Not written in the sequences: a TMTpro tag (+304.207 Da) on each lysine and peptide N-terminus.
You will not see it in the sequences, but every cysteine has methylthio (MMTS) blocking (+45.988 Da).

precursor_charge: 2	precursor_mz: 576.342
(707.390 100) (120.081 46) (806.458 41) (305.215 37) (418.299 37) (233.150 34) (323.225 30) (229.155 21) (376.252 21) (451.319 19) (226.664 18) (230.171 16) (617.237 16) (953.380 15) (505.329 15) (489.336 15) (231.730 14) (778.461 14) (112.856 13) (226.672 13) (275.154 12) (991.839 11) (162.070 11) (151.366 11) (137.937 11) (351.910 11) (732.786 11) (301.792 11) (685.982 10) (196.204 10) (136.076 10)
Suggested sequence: LSSDVLTL (confidence 98%)
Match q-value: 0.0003 | Protein: Lon protease homolog, mitochondrial (LONP1, P36776) | Neutral mass: 1150.669 Da | Peptide ends: one end was not made by the enzyme | Residues whose order the peaks leave open: S3-D4, T7-L8
Fragment annotation: 233.150 y(2), 305.215 cleaved tag, 418.299 b(1), 505.329 b(2), 707.390 b(4), 778.461 a(5), 806.458 b(5)

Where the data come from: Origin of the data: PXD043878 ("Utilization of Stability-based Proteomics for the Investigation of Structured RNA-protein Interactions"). The sample originates from Homo sapiens. Sample details: strain: LNCaP; material: nuclear lysate. Peptides were produced with trypsin as the protease. MS/MS on Orbitrap Exploris 480, fragmentation by HCD.